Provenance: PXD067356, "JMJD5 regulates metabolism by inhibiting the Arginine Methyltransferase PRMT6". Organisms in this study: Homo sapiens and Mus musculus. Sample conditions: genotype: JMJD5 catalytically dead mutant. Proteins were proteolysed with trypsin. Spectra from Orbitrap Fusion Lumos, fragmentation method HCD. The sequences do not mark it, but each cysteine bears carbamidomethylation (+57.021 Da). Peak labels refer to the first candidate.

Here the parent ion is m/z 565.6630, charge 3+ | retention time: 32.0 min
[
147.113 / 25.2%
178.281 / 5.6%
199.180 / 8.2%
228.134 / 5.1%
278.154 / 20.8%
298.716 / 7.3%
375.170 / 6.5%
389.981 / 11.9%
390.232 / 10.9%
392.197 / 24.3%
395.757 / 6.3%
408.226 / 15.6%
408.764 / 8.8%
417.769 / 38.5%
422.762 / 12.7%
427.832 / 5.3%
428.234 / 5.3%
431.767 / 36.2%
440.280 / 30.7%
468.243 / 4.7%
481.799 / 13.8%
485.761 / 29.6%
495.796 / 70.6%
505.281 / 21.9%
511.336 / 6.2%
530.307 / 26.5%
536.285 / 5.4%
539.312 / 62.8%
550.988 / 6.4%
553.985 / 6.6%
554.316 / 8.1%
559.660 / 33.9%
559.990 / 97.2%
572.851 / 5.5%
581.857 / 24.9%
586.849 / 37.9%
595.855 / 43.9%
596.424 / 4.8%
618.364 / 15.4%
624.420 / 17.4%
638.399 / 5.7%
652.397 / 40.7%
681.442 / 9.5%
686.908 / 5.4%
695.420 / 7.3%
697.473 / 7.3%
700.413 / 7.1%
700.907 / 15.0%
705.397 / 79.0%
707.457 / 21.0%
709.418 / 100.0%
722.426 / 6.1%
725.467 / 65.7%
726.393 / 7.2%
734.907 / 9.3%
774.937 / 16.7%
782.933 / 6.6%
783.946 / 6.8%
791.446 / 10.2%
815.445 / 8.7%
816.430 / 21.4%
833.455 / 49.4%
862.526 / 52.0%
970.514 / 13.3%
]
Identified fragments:
m/z 147.113: y1+
m/z 199.180: a2+
m/z 228.134: int. IN
m/z 278.154: y2+
m/z 375.170: y3-NH3+
m/z 392.197: y3+
m/z 408.226: y7-H2O++
m/z 422.762: b7-H2O++
m/z 431.767: b7++
m/z 485.761: y8++
m/z 495.796: b8++
m/z 505.281: y4+
m/z 511.336: b4+
m/z 530.307: b9-H2O++
m/z 536.285: y9++
m/z 539.312: b9++
m/z 559.660: precursor-H2O+++
m/z 559.990: precursor-NH3+++
m/z 586.849: b10-H2O++
m/z 595.855: b10++
m/z 596.424: a5+
m/z 618.364: y5+
m/z 624.420: b5+
m/z 652.397: b11++
m/z 697.473: a6+
m/z 700.413: b12-H2O++
m/z 700.907: b12-NH3++
m/z 705.397: y6+
m/z 707.457: b6-H2O+
m/z 709.418: b12++
m/z 725.467: b6+
m/z 726.393: y12-NH3++
m/z 734.907: y12++
m/z 774.937: b13++
m/z 782.933: y13-NH3++
m/z 791.446: y13++
m/z 815.445: y7-H2O+
m/z 816.430: y7-NH3+
m/z 833.455: y7+
m/z 862.526: b7+
m/z 970.514: y8+
Possible sequences:
1. ILRQLTHQSIINMK - high
Chemical formula: C74H131N23O20S
Precursor error: +0.6 ppm
Intensity explained: 83%
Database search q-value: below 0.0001
Measured neutral mass: 1693.967 Da